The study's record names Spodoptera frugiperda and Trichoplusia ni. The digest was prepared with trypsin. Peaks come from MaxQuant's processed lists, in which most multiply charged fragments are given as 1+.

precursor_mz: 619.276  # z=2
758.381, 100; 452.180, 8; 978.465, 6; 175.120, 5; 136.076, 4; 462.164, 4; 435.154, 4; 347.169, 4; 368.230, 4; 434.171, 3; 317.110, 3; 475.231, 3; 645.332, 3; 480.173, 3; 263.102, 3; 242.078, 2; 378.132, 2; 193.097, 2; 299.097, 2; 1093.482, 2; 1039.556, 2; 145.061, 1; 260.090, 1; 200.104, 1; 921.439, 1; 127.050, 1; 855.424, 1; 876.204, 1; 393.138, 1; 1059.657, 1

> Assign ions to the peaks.
127.050  b2-H2O+
136.076  imm Y
145.061  b2+
175.120  y1+
242.078  b3-H2O+
260.090  b3+
299.097  b4-H2O+
317.110  b4+
347.169  y3+
452.180  a5+
462.164  b5-H2O+
475.231  y4+
480.173  b5+
645.332  y6+
758.381  y7+
921.439  y8+
978.465  y9+
1093.482  y10+

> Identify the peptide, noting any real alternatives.
GSDGYP(+15.99)GLQGDR (90%)